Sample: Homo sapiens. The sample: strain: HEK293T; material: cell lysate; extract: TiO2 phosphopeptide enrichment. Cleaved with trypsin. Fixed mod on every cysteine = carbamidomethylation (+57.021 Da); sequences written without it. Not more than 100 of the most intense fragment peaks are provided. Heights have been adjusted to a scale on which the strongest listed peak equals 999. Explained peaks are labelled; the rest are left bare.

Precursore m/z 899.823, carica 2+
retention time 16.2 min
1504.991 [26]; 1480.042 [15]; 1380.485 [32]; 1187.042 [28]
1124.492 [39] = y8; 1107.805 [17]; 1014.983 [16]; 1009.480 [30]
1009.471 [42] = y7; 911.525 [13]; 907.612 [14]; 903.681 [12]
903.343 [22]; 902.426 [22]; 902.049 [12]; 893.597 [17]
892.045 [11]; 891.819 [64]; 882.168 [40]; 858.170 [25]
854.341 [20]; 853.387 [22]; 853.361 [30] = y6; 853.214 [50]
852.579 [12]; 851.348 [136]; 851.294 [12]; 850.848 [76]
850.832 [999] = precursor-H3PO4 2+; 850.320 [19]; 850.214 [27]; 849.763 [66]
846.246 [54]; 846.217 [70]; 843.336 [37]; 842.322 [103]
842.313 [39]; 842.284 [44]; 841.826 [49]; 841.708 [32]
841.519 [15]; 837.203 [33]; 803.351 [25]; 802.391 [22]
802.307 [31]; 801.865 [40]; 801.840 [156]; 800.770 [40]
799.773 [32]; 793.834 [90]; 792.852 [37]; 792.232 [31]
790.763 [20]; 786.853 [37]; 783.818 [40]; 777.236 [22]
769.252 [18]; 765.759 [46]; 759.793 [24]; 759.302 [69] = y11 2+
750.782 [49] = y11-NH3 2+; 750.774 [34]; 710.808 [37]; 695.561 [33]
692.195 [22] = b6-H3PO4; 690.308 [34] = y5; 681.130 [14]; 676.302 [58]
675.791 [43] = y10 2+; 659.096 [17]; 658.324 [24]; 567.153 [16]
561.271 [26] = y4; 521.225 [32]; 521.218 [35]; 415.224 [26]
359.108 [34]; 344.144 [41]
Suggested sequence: NS(ph)S(ph)PEDRYEEQER
Probability: 0.99
Could also be: none
Modifications: phosphorylation on S2 and phosphorylation on S3 | Calculated mass: 1797.6244 Da | Intensity explained: 36% | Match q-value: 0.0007 | Protein: Pre-mRNA-splicing factor CWC22 homolog (CWC22, Q9HCG8) | Location: 26-38 | Organism: Homo sapiens | Observed mass: 1797.631 Da | Order not shown by the fragments: N1-S2, P4-E5, E10-R13